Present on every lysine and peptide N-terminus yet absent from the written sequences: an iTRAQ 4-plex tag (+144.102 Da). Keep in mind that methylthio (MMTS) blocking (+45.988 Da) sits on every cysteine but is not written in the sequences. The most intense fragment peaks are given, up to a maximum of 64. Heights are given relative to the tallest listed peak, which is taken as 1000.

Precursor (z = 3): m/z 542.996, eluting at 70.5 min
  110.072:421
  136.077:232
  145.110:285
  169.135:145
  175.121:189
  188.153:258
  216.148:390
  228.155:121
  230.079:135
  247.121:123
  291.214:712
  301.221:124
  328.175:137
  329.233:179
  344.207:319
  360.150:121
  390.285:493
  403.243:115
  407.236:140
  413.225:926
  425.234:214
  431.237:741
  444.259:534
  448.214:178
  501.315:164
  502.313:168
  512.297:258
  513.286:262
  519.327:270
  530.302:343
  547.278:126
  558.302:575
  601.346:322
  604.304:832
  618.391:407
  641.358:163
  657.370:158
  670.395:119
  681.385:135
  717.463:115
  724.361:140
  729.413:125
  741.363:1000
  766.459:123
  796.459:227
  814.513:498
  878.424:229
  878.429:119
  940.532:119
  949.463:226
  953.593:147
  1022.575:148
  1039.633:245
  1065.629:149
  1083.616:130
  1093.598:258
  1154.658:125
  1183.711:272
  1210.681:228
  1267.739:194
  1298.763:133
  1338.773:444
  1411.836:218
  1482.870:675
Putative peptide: AIDNVRPVVEVK
Match probability: 99%
PTMs: only the fixed ones | Chemical formula: C67[13C]6H127N19[15N]2O20 | Theoretical neutral mass: 1625.9708 Da | Explained intensity: 36% | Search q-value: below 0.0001 | Protein match: Small ribosomal subunit protein uS7 (rpsG, B5ELX5) | Residues: 65-76 | Taxon: Acidithiobacillus ferrooxidans | Measured neutral mass: 1625.966 Da | Stretches of unproven order: none
Matched peaks:
  110.072:421 ?
  136.077:232 ?
  145.110:285 cleaved tag
  169.135:145 ?
  175.121:189 ?
  188.153:258 a1
  216.148:390 b1
  228.155:121 ?
  230.079:135 ?
  247.121:123 ?
  291.214:712 y1
  301.221:124 ?
  328.175:137 ?
  329.233:179 b2
  344.207:319 ?
  360.150:121 ?
  390.285:493 y2
  403.243:115 ?
  407.236:140 b6^2
  413.225:926 ?
  425.234:214 ?
  431.237:741 ?
  444.259:534 b3
  448.214:178 ?
  501.315:164 y3-H2O
  502.313:168 ?
  512.297:258 ?
  513.286:262 ?
  519.327:270 y3
  530.302:343 ?
  547.278:126 ?
  558.302:575 b4
  601.346:322 ?
  604.304:832 ?
  618.391:407 y4
  641.358:163 y10-NH3^2
  657.370:158 b5
  670.395:119 ?
  681.385:135 ?
  717.463:115 y5
  724.361:140 ?
  729.413:125 ?
  741.363:1000 ?
  766.459:123 ?
  796.459:227 b6-NH3
  814.513:498 y6
  878.424:229 ?
  878.429:119 ?
  940.532:119 ?
  949.463:226 ?
  953.593:147 y7-NH3
  1022.575:148 ?
  1039.633:245 ?
  1065.629:149 ?
  1083.616:130 ?
  1093.598:258 ?
  1154.658:125 ?
  1183.711:272 y9
  1210.681:228 ?
  1267.739:194 ?
  1298.763:133 y10
  1338.773:444 ?
  1411.836:218 y11
  1482.870:675 ?

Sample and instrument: Source species: Acidithiobacillus ferrooxidans ATCC 53993. Sample details: strain: ATCC 53993; material: cells; itraq mix: control (114), adapted to 100 mM CdSO4 (115), 60 min shock in 75 mM CdSO4 (116). Enzyme: trypsin. Measurements were performed with TripleTOF 5600 as the instrument.